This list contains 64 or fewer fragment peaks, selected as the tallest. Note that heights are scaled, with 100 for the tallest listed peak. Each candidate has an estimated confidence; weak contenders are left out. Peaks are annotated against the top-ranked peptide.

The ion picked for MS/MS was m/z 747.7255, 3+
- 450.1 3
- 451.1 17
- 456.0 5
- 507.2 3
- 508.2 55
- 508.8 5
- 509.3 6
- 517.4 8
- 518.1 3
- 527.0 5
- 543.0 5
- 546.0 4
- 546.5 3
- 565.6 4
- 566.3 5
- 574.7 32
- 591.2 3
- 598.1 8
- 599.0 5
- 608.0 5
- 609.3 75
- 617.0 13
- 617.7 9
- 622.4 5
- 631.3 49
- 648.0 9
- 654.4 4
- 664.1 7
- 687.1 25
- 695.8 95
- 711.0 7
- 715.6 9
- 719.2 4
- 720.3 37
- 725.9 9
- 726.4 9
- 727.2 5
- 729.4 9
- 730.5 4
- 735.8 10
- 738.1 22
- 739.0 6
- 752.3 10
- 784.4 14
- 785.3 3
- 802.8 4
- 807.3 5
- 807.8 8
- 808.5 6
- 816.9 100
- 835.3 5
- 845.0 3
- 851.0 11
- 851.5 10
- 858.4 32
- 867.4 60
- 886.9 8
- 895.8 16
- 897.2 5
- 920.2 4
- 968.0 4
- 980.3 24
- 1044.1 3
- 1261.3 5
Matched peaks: 451.1 [y1], 508.2 [y2], 543.0 [b2], 574.7 [b8 2+], 591.2 [y3-H2O], 609.3 [y3], 631.3 [b9 2+], 687.1 [b10-H2O 2+ or b10-NH3 2+], 695.8 [b10 2+], 725.9 [y11 2+], 738.1 [y4], 739.0 [y4 iso1], 752.3 [b11 2+], 816.9 [b12 2+], 851.5 [y5], 858.4 [b13-H2O 2+], 867.4 [b13 2+], 895.8 [b14 2+], 920.2 [b5], 980.3 [y6], 1261.3 [b9]
Possible identities: {"(+304.21)-THTM(+15.99)ENGGIELETGK(+304.21)": "99%"}
Molecular formula: C82[13C]14H159N21[15N]4O33S
Calculated mass: 2240.1604 Da
Mass error: -2.6 ppm
Share of listed intensity explained: 69%
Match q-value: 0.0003
Order not shown by the fragments: T1-H2, T3-M4, N6-G8

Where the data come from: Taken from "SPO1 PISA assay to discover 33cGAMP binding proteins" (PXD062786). This one is from Bacillus phage SPO1. Infected lysate plus ligand (200 µM) heated 48–58 °C; soluble fraction reduced, alkylated, precipitated, trypsin/LysC digested, TMTpro 16-plex labelled, pooled, high-pH fractionated (6); Orbitrap Eclipse with FAIMS, 180-min nanoLC, SPS-MS3 quantification. Conditions of this sample: material: phage-infected cell lysate; extract: soluble protein after heat treatment (PISA); multiplexed conditions: buffer control, 3′3′-cGAMP 200 µM, 3′3′-cGG 200 µM; heat gradient 48–58 °C. Enzyme used for proteolysis: trypsin. Instrument: Orbitrap Eclipse, CID. Low-resolution MS/MS; allow 0.5 m/z on fragment masses.